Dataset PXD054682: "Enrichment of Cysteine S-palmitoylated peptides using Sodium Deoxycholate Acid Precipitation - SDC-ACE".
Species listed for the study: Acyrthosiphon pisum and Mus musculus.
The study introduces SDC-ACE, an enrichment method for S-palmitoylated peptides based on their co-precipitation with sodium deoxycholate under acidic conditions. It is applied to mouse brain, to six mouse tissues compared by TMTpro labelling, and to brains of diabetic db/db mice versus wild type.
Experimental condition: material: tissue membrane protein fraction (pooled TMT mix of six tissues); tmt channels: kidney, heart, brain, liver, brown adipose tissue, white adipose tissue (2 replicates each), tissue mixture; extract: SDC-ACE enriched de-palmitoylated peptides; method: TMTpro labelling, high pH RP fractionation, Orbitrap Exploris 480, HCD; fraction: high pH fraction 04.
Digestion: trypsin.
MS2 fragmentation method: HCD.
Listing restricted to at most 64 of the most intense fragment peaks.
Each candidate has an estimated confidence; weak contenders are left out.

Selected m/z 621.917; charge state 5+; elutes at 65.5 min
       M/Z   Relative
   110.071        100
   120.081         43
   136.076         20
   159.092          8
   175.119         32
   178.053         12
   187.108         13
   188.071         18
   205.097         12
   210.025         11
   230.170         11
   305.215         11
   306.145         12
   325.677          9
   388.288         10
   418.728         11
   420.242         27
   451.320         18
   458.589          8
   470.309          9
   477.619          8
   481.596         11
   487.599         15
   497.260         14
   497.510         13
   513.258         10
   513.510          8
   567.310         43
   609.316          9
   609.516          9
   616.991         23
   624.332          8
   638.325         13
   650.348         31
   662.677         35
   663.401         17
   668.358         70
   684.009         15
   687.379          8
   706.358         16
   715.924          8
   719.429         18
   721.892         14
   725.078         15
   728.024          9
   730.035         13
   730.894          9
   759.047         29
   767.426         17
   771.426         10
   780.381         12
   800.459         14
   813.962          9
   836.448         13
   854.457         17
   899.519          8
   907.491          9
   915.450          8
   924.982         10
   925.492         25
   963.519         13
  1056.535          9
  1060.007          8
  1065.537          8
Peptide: (+304.21)-DFTVSAMHGDMDQK(+304.21)ERDVIM(+15.99)R (50%); else (+304.21)-DFTVSAMHGDM(+15.99)DQK(+304.21)ERDVIMR (35%); else something else (15%)
These differ only in where the modification sits.
Protein: Eukaryotic initiation factor 4A-I (Eif4a1, P60843)
Taxon: Mus musculus
Neutral mass: 3104.549 Da
Assigned peaks for the leading candidate: [(175.119, "y1"), (638.325, "y13^3"), (684.009, "y14^3"), (780.381, "y17^3"), (420.242, "b1"), (567.310, "b2"), (668.358, "b3"), (767.426, "b4"), (854.457, "b5"), (925.492, "b6"), (1056.535, "b7"), (470.309, "y4-64"), (650.348, "b3-18"), (836.448, "b5-18"), (907.491, "b6-18"), (187.108, "int(VS)"), (110.071, "H immonium"), (120.081, "F immonium"), (305.215, "cleaved tag")]